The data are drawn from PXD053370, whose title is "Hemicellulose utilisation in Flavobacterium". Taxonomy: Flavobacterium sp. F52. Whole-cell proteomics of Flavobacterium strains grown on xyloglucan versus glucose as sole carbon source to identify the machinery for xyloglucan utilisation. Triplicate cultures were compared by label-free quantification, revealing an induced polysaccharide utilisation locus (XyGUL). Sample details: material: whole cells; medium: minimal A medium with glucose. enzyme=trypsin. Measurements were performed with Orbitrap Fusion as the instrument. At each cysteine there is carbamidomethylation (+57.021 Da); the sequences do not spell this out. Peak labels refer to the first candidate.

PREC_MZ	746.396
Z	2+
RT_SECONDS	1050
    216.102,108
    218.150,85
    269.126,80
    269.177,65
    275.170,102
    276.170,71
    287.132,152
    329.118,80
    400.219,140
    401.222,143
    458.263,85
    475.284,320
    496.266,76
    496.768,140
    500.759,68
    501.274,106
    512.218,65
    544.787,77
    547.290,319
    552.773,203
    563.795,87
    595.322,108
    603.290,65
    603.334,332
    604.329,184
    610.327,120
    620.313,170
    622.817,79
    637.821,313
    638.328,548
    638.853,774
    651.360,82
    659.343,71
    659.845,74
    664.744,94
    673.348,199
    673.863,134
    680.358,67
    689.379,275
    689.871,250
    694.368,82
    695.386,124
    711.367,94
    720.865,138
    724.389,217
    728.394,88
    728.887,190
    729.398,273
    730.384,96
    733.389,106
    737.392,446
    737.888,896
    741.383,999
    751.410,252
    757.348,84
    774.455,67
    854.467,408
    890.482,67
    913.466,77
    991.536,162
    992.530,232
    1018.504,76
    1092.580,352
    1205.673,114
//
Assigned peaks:
ion	m/z
y2 +AK	218.150
y3 +G	275.170
y5 +SL	475.284
y6 +E	604.329
y7 +H	741.383
y8 +I	854.467
y9 +H	991.536
y9++	496.266
y10 +T	1092.580
y11 +L	1205.673
y11++	603.334
y12++ +A	638.853
y13++ +T	689.379
b2 +NT	216.102
b3 +A	287.132
b4 +L	400.219
b5 +T	501.274
b6 +H	638.328
b7 +I	751.410
b10++ +HES	552.773
b12++ +LG	637.821
b13++ +A	673.348
y5-NH3	458.263
b3-H2O	269.126
b6-H2O	620.313
b7-H2O	733.389
a6	610.327
prec-H2O++	737.392
prec-NH3++	737.888
Candidates, best first: {"NTALTHIHESLGAK": 0.99}
Modifications: none | Formula: C64H106N20O21 | Calculated mass: 1490.7841 Da | Neutral mass: 1490.777 Da | Order not shown by the fragments: none